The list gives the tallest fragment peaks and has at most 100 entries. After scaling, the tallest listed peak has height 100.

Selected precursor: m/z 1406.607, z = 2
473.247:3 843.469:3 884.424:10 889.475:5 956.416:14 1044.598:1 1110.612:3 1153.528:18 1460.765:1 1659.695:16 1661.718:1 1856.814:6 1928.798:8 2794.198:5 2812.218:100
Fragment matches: 473.25 -> y(5) | 884.42 -> y(10) | 1153.53 -> y(13) | 1856.81 -> y(22) | 956.42 -> b(12) | 1659.70 -> b(21) | 1928.80 -> b(24) | 2812.22 -> parent
Call: GGSRPGGSGGAN(+0.98)GTGGTGGTDGPDAGGPEGPSGR
Conf.: 0.60
Other candidates: something unlisted (0.40)
Precursor neutral mass: 2811.199 Da

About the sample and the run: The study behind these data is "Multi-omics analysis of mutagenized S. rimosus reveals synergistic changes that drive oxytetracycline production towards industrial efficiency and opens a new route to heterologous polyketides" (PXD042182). The sample originates from Streptomyces rimosus subsp. rimosus. The protein sample was treated with trypsin for digestion. Instrument | Q Exactive HF. These are deconvoluted peaks, so an ion of higher charge, the precursor included, can appear at its 1+ m/z.